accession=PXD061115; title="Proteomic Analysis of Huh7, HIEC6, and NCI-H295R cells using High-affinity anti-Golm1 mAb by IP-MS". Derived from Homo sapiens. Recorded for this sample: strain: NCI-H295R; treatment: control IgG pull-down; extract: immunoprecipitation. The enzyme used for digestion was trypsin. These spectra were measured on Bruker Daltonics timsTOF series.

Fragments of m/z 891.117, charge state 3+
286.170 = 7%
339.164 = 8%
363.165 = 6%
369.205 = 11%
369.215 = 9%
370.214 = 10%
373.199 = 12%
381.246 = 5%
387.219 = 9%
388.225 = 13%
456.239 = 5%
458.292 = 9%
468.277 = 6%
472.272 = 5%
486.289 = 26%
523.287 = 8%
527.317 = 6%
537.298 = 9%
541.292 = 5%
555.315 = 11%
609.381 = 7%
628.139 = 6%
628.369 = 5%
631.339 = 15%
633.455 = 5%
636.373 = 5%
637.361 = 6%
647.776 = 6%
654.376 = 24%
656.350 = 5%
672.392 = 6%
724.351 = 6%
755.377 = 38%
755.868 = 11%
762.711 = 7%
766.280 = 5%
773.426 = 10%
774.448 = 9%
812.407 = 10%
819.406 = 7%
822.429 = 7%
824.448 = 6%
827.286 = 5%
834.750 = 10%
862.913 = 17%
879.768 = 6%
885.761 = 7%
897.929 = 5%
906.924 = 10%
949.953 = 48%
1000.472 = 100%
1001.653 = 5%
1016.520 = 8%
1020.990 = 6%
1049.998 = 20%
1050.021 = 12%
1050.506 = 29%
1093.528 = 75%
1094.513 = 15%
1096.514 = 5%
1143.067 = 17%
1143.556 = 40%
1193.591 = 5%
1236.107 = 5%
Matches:
* LSSVVSVTSSSQPVTC[Carbamidomethyl]NVAHPATNTK, probability 0.90
Theoretical neutral mass: 2670.3283 Da | Explained intensity: 54% | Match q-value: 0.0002 | Measured neutral mass: 2670.329 Da | Order not fixed by the main ion series: L1-S2, S3-V4, P13-H20, P21-K26
Annotation:
369.215: b4-H2O
387.219: b4
468.277: b5-H2O
486.289: b5
555.315: b6-H2O
631.339: y6
654.376: b7-H2O
672.392: b7
755.377: y14++
773.426: b8
819.406: y15++
862.913: y16++
897.929: y17-NH3++
949.953: y18++
1000.472: y19++
1016.520: b11-H2O
1020.990: b20++
1050.021: y20++
1093.528: y21++
1143.067: y22++
1236.107: y24++